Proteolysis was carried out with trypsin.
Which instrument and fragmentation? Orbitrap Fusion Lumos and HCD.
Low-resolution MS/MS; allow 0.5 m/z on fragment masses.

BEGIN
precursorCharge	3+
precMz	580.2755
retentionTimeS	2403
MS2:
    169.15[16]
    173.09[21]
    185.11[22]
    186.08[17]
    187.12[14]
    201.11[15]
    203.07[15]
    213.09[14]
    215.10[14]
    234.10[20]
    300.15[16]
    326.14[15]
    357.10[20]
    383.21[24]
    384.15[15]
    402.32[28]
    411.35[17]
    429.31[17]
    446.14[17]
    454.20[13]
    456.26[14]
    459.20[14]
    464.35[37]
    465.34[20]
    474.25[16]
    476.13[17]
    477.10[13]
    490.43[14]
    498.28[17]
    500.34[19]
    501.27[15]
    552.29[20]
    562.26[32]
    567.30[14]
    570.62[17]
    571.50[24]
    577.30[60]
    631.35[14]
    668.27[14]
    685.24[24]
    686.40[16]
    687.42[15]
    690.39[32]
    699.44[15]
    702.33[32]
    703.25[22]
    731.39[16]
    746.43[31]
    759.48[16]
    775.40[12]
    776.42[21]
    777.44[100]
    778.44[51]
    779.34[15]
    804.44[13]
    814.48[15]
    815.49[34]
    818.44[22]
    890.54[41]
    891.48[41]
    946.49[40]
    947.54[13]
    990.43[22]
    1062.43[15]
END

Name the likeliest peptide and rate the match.
1) SDENANAFISLLDDSK (99%)

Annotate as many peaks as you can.
185.11: b2-H2O
203.07: b2
234.10: y2
464.35: y4
577.30: y5
631.35: b6
685.24: b7-NH3
690.39: y6
702.33: b7
777.44: y7
778.44: y7 isotope
890.54: y8

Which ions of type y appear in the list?
y2, y4, y5, y6, y7 and y8.